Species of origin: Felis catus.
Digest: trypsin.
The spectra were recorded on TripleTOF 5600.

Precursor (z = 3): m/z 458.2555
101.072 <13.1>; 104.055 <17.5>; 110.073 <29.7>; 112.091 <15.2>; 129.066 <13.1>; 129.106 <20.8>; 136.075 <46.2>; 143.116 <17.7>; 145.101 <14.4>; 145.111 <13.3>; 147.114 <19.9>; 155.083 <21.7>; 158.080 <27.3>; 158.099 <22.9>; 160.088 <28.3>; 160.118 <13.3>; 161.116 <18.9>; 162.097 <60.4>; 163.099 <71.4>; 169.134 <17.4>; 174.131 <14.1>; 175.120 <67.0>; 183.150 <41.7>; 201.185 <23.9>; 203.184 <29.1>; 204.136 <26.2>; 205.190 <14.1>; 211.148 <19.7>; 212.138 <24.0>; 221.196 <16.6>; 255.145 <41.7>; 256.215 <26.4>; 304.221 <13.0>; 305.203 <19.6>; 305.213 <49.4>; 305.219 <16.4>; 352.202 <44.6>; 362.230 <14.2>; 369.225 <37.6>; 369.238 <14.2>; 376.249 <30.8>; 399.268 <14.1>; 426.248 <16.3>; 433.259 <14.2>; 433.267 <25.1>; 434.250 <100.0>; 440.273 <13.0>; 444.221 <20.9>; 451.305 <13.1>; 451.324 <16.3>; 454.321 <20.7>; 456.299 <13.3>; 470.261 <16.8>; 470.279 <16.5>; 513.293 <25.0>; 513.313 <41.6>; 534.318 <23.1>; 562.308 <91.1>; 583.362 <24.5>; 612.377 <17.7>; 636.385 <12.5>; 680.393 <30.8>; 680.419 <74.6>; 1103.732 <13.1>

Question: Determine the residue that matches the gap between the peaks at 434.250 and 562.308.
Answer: The spacing comes out at 128.058. That corresponds to glutamine (Q), residue mass 128.059.

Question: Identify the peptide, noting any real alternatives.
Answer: (+304.21)-EQMPLTPPR (very strong)

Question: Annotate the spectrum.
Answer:
101.072: imm Q
104.055: imm M
175.120: y1
255.145: y2-NH3
305.213: intact tag
352.202: y3-NH3
369.225: y3
434.250: b1
470.261: y8++
470.279: y4
534.318: a2
562.308: b2
583.362: y5
680.419: y6